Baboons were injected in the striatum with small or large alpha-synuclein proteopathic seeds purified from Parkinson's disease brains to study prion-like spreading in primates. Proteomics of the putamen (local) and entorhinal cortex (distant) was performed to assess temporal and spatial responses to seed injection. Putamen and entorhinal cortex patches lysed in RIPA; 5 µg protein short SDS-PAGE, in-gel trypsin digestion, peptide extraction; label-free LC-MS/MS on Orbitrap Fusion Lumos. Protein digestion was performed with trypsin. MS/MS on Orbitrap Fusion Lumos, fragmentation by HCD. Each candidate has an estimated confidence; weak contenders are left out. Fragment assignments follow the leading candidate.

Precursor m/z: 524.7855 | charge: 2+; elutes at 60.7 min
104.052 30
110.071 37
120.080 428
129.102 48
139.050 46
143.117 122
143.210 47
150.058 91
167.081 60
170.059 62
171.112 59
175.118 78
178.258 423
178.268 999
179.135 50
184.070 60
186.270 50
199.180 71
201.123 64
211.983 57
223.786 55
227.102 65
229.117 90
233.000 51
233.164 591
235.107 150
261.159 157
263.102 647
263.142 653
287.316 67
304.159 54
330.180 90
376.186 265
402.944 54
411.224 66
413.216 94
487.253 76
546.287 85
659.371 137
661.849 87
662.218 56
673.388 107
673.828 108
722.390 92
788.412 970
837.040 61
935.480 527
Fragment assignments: 175.118 y1, 304.159 y2, 546.287 y4, 659.371 y5, 788.412 y6, 935.480 y7, 261.159 b2, 233.164 a2, 120.080 Imm-F
Shortlist:
#1 LFEILEER: very high, 99%
Mods: none
Molecular formula: C48H77N11O15
Error: -3.4 ppm
Matched intensity: 36%
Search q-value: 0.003
Protein match: Tripartite motif-containing protein 5 (TRIM36, A0A096N907)
Order not shown by the fragments: L5-E6